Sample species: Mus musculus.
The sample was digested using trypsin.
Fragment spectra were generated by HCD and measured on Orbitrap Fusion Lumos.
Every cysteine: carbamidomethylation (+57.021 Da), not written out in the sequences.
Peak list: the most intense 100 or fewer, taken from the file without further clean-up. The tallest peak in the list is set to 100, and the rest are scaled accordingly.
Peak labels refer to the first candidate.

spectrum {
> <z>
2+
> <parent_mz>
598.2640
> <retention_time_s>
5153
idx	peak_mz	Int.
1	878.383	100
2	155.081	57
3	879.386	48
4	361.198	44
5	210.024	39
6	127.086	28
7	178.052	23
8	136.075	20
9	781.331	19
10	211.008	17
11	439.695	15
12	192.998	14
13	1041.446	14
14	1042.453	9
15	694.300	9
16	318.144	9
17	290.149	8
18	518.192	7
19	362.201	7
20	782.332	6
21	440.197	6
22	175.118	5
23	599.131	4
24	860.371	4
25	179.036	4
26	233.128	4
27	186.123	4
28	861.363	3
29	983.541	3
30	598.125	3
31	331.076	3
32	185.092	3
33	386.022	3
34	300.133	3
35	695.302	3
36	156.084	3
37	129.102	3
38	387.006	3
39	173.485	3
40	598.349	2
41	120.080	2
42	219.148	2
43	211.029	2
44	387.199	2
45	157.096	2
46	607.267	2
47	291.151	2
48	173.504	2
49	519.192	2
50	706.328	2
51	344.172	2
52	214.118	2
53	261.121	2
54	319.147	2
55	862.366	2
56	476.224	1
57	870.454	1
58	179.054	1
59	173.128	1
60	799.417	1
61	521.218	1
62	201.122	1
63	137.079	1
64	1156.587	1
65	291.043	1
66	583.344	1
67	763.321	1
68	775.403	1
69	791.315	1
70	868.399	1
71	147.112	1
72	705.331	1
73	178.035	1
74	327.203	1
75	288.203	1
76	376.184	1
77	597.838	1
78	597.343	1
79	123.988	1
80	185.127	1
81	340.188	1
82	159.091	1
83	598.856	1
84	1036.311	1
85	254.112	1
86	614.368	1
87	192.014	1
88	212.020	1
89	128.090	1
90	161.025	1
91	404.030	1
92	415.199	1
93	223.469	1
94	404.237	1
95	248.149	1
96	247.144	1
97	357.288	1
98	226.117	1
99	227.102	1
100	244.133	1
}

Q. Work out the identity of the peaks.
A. [(175.12, "y1+"), (361.20, "y2+"), (476.22, "y3+"), (607.27, "y4+"), (694.30, "y5+"), (781.33, "y6+"), (878.38, "y7+"), (439.70, "y7++"), (1041.45, "y8+"), (521.22, "y8++"), (155.08, "b2+"), (318.14, "b3+"), (415.20, "b4+"), (344.17, "y2-NH3+"), (763.32, "y6-H2O+"), (860.37, "y7-H2O+"), (861.36, "y7-NH3+"), (300.13, "b3-H2O+"), (127.09, "a2+"), (290.15, "a3+"), (157.10, "int. PS-CO"), (185.09, "int. PS"), (233.13, "int. PY-CO"), (261.12, "int. PY"), (518.19, "int. PSSMD"), (136.08, "immonium Y"), (159.09, "immonium W"), (128.09, "a2+ iso1"), (137.08, "immonium Y iso1"), (156.08, "b2+ iso1"), (291.15, "a3+ iso1"), (319.15, "b3+ iso1"), (362.20, "y2+ iso1"), (440.20, "y7++ iso1"), (519.19, "int. PSSMD iso1"), (695.30, "y5+ iso1"), (782.33, "y6+ iso1"), (862.37, "y7-NH3+ iso1"), (879.39, "y7+ iso1"), (1042.45, "y8+ iso1")]

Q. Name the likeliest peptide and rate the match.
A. GPYPSSMDWR
Match confidence: secure

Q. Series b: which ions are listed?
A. b2, b3 and b4.

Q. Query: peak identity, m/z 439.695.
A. m/z 439.695 is due to y7++, that is, the last 7 residues (PSSMDWR), charge 2+.

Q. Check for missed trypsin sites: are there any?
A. No missed sites.

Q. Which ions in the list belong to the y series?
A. y1, y2, y3, y4, y5, y6, y7 and y8.